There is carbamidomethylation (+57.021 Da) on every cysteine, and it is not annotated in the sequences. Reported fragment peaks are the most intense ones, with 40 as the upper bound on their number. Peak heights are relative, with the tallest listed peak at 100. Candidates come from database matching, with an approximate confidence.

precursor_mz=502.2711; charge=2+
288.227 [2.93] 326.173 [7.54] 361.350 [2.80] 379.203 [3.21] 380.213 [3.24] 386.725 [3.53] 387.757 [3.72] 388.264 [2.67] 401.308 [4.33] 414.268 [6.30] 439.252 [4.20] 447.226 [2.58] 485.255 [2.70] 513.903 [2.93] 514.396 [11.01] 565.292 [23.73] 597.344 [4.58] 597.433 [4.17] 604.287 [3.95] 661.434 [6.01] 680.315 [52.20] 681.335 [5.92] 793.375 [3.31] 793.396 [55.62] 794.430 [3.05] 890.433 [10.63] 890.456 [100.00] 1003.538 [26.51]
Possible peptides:
  LPLDWFGR - firm
PTMs: none
Elemental formula: C49H70N12O11
Mass error: -1.0 ppm
Bond coverage: 5 of 7
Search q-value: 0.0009
Measured neutral mass: 1002.528 Da
Order taken from the database: F6-R8
Ions assigned: int PLD = 326.173, y_3 = 379.203, b_4 = 439.252, y_4 = 565.292, y_5 = 680.315, y_6 = 793.396, y_7 = 890.456, precursor = 1003.538

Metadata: The protease here was trypsin. Data were collected on timsTOF HT.